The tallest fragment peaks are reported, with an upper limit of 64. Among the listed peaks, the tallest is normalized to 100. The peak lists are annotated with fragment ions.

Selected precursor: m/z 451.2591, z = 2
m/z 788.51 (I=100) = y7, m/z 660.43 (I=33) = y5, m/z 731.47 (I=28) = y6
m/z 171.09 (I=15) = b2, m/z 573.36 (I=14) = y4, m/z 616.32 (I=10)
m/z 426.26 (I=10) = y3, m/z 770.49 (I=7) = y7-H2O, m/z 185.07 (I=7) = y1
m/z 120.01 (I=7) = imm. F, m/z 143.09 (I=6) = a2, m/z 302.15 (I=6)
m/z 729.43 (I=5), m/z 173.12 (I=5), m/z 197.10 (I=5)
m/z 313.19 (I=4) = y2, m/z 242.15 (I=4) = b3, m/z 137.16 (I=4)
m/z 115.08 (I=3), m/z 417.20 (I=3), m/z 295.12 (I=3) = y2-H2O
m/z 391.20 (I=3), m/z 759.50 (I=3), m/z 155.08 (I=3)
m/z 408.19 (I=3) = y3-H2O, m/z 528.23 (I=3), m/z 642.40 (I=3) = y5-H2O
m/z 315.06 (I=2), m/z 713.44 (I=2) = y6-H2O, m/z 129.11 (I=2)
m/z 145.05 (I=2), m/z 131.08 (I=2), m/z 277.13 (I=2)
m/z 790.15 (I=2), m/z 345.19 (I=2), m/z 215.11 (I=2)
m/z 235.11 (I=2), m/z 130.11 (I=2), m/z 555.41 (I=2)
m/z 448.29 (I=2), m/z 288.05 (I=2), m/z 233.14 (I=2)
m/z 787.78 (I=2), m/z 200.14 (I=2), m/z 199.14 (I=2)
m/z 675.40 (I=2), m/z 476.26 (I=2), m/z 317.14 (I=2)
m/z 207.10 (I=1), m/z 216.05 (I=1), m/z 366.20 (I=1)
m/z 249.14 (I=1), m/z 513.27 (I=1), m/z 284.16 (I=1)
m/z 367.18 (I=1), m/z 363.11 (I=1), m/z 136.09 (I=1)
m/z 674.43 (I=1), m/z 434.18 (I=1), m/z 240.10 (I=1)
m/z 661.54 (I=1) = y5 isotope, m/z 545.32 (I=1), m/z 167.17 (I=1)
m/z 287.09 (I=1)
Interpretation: IGASFLQR(+10.01)
Probability: 99%
Chemical formula: C34[13C]6H66N8[15N]4O11
Calculated monoisotopic mass: 900.5057 Da
Precursor error: -2.2 ppm
Backbone bonds with an ion: 7 of 7
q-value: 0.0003
From protein: Aspartate aminotransferase, mitochondrial (GOT2, P00505)
Residues: 140-147
Species: Homo sapiens
Order not fixed by the main ion series: none

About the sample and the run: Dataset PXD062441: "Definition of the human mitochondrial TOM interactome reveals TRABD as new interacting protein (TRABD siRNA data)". The sample originates from Homo sapiens. Recorded for this sample: strain: HEK293 Flp-In T-REx; material: whole cell lysate; medium: SILAC DMEM high glucose with 10% dialyzed FBS; time: 72 h after siRNA transfection; silac mix: TRABD siRNA versus non-targeting siRNA. enzyme=trypsin. The peptide ions were fragmented by HCD; the mass spectrometer was Orbitrap Ascend. Fragment m/z values are accurate only to about 0.5.